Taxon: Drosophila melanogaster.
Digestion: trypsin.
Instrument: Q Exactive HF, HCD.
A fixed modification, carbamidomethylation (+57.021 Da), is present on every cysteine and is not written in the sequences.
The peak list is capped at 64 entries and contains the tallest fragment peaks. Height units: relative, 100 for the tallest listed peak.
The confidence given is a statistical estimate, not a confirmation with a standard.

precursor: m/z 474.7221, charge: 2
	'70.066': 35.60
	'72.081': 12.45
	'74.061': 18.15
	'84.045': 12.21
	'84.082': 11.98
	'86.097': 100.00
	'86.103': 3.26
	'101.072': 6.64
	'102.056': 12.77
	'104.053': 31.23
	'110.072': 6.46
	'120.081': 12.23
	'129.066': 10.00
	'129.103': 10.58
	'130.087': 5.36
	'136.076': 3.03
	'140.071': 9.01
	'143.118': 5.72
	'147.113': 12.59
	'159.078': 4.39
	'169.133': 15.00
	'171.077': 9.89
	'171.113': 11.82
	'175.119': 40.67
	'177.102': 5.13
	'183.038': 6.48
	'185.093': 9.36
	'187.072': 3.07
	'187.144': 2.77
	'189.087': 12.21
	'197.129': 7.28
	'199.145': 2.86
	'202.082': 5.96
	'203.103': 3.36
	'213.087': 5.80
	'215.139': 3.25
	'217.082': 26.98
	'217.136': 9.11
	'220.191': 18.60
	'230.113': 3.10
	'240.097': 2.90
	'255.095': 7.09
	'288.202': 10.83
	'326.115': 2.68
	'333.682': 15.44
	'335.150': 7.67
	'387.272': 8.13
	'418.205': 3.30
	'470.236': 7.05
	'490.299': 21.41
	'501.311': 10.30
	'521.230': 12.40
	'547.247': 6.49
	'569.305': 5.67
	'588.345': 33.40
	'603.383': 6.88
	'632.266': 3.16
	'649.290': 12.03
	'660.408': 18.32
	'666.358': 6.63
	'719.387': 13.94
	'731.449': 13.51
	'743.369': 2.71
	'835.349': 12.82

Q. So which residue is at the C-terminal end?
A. R, that is, arginine.

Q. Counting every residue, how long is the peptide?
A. Peptide length = 7 residues.

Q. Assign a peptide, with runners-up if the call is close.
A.
  LGEQWCR (secure, 99%)

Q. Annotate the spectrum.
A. E-H2O immonium 84.045 | L/I immonium 86.097 | Q immonium 101.072 | E immonium 102.056 | a2 143.118 | b2 171.113 | y1 175.119 | y2 335.150 | y3 521.230 | y4-NH3 632.266 | y4 649.290 | y6 835.349
Likely co-fragmented peptide: ETMSNVLR, 2+, precursor 475.24. Ions: y2 288.202 | y3 387.272 | y4 501.311 | y5 588.345 | y6 719.387